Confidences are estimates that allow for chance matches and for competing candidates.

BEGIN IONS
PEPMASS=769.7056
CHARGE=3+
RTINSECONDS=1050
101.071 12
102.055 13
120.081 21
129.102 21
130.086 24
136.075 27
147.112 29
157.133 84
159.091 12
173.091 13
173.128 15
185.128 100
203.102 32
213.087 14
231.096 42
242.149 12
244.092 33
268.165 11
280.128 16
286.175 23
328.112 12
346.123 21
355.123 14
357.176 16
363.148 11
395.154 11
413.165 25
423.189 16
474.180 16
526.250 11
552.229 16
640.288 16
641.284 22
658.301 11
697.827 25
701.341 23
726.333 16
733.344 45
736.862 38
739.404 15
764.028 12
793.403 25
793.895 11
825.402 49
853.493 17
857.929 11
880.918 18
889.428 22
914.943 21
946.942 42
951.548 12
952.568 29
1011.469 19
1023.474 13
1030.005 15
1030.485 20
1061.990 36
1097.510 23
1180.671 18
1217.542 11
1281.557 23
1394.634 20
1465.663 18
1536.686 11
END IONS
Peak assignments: 147.11 y1+, 423.19 y3+, 552.23 y4+, 1023.47 y8+, 1281.56 y10+, 641.28 y10++, 1394.63 y11+, 697.83 y11++, 733.34 y12++, 825.40 y14++, 889.43 y15++, 946.94 y16++, 1011.47 y17++, 1061.99 y18++, 1097.51 y19++, 185.13 b2+, 286.18 b3+, 658.30 b6+, 129.10 y1-H2O+, 130.09 y1-NH3+, 701.34 y12-CH4SO++, 793.40 y14-CH4SO++, 880.92 y15-NH3++, 914.94 y16-CH4SO++, 268.17 b3-H2O+, 640.29 b6-H2O+, 157.13 a2+, 764.03 prec-NH3+++, 173.09 internal AT, 203.10 internal TE-CO, 213.09 internal TE-H2O, 231.10 internal TE, 242.15 internal QL, 244.09 internal DQ, 328.11 internal TED-H2O, 346.12 internal TED, 357.18 internal DQL, 474.18 internal TEDQ, 101.07 Imm-Q, 102.06 Imm-E
Rank 1: IATEDQLAAIEETVRDEM(+15.99)EK
ID confidence: firm
Molecular formula: C95H159N25O39S
Theoretical neutral mass: 2306.0948 Da
Mass error: +0.1 ppm
Matched intensity: 72%
Cleavages seen: 13 of 19
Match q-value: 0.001
Measured neutral mass: 2306.095 Da
Residues whose order the peaks leave open: L7-A8, T13-D16, M18-E19

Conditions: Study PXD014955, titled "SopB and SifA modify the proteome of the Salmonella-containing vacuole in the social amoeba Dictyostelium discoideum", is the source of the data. Organisms in this study: Dictyostelium discoideum and Salmonella enterica subsp. enterica serovar Typhimurium str. 14028S. The digesting enzyme was trypsin. The instrument was Q Exactive, and the fragmentation method was HCD.